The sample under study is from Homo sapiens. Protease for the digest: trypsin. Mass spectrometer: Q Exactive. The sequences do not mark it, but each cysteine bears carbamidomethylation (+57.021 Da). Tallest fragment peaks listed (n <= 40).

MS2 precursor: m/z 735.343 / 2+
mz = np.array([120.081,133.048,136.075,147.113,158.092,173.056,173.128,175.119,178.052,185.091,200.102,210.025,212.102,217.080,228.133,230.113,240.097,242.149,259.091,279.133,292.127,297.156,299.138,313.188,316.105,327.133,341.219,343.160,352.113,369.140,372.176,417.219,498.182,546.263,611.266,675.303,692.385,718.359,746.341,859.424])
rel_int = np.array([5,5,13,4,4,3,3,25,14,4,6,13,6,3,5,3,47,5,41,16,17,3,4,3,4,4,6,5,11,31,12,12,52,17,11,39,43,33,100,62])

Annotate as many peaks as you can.
y1+ (175.119) | y3+ (417.219) | y4+ (546.263) | y5+ (675.303) | y6+ (746.341) | y7+ (859.424) | b2+ (240.097) | b3+ (369.140) | b4+ (498.182) | b5+ (611.266) | y1-NH3+ (158.092) | b3-NH3+ (352.113) | a2+ (212.102) | internal EE (259.091) | internal EEL (372.176)

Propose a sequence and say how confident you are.
(pyro)-QQEELLAEENQR
Probability correct: 99%
Lower-ranked matches: none in contention

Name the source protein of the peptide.
Plectin (PLEC, Q15149), residues 2719 to 2730.